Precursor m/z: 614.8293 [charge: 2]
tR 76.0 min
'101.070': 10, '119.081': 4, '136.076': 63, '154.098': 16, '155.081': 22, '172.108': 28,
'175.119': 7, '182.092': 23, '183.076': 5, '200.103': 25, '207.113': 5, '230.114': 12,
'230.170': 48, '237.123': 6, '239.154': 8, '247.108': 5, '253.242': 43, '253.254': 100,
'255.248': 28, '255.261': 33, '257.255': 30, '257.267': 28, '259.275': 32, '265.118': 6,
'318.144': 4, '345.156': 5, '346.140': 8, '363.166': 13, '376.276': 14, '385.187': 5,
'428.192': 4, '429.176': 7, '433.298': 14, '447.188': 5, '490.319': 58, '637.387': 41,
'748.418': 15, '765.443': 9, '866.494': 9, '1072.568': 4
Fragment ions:
376.276 → y1 +K(+229.16)
433.298 → y2 +G
490.319 → y3 +G
637.387 → y4 +F
765.443 → y5 +Q
866.494 → y6 +T
200.103 → b2 +QA
363.166 → b3 +Y
748.418 → y5-NH3
182.092 → b2-H2O
183.076 → b2-NH3
345.156 → b3-H2O
346.140 → b3-NH3
447.188 → b4-NH3
101.070 → a1
172.108 → a2
230.114 → int TQ
237.123 → int YT-CO
247.108 → int YT-H2O
265.118 → int YT
136.076 → imm Y
230.170 → cleaved tag
Top hit: QAYTQFGGK(+229.16) (99%)
Modified residues: a TMT 6/10/11-plex tag on K9; Molecular formula: C53[13C]4H86N13[15N]O16; Mass error: -0.8 ppm; Matched intensity: 53%; Bond coverage: 7 of 8; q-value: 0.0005; Measured neutral mass: 1227.644 Da; Order not fixed by the main ion series: Q1-A2

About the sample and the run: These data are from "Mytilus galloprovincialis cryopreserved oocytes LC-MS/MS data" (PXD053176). The sample was prepared from Mytilus galloprovincialis. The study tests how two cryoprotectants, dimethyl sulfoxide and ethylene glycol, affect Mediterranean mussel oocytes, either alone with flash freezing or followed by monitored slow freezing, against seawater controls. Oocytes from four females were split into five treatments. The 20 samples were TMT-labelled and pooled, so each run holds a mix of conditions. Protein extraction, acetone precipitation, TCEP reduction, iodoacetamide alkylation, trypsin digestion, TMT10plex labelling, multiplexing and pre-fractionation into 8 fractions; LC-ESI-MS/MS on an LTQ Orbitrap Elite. Sample conditions: material: oocytes; multiplexed conditions: seawater control, DMSO 1.5 M, ethylene glycol 1.5 M, each cryoprotectant with flash freezing or monitored slow freezing; fraction: 3. For digestion, trypsin was used. These spectra were measured on LTQ Orbitrap Elite.